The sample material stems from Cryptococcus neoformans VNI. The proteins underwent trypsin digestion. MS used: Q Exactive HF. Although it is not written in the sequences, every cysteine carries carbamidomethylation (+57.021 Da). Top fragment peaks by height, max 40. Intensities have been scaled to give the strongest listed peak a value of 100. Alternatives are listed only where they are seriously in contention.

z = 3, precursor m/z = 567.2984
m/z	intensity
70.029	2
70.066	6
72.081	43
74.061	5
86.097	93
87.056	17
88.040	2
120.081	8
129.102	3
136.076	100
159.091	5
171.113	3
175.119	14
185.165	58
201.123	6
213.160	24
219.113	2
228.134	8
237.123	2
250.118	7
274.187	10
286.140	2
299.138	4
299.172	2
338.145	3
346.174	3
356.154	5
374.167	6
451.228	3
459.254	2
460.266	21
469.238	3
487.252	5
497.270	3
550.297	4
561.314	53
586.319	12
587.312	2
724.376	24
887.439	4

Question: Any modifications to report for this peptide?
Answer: No, none to report.

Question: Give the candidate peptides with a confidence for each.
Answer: VLGGSTALNYYTWVR (confidence 0.99)

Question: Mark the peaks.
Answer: immonium V 72.081; immonium T 74.061; immonium L/I 86.097; immonium N 87.056; immonium Y 136.076; immonium W 159.091; internal-LG 171.113; y1 175.119; a2 185.165; b2 213.160; internal-LN 228.134; y2 274.187; internal-ALN 299.172; y3 460.266; b6-H2O 497.270; y4 561.314; b7 586.319; y5 724.376; y6 887.439

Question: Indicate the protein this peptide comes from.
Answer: Glucose-methanol-choline oxidoreductase (CNAG_05258, J9VS38), residues 97 to 111.